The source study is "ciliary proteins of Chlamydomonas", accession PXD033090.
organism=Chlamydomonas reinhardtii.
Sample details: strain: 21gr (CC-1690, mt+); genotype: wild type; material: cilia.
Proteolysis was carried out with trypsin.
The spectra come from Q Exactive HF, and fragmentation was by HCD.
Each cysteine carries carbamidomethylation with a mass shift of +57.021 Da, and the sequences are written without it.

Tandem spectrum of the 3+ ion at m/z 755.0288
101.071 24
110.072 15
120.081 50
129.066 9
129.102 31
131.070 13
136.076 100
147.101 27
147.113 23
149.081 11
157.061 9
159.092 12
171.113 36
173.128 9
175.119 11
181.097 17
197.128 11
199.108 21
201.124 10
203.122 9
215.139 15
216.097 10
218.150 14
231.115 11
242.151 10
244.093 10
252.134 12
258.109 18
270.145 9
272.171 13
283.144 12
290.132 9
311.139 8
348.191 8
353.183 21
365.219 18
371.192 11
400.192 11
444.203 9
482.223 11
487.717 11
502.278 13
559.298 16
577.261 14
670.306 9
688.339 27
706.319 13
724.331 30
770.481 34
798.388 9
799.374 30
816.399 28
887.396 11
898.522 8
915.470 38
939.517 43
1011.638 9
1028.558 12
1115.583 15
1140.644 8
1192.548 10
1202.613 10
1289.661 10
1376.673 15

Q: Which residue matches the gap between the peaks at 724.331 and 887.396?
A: Gap: 163.065 | Match: tyrosine (Y) | Residue mass: 163.063

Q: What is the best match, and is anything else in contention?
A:
1. PTAGSYFYSSSSLVQEGHFAK (confident)

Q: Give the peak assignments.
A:
imm Q 101.071
imm H 110.072
imm F 120.081
internal AG 129.066
y1-18 129.102
imm Y 136.076
y1 147.113
a2 171.113
b2-18 181.097
b2 199.108
y2-17 201.124
internal AGS 216.097
y2 218.150
a3 242.151
b3-18 252.134
internal QE 258.109
b3 270.145
internal YF-28 283.144
internal YF 311.139
y3-17 348.191
y3 365.219
y7-17^2 400.192
y4 502.278
y5 559.298
b6 577.261
y6 688.339
b7-18 706.319
b7 724.331
y7-18 798.388
y7-17 799.374
y7 816.399
b8 887.396
y8 915.470
y9 1028.558
y10 1115.583
y11 1202.613
y12 1289.661
y13 1376.673

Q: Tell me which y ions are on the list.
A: y1, y2, y3, y4, y5, y6, y7, y8, y9, y10, y11, y12 and y13.

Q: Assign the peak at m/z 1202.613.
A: What appears at m/z 1202.613 is y11, namely the last 11 residues (SSLVQEGHFAK), charge 1+.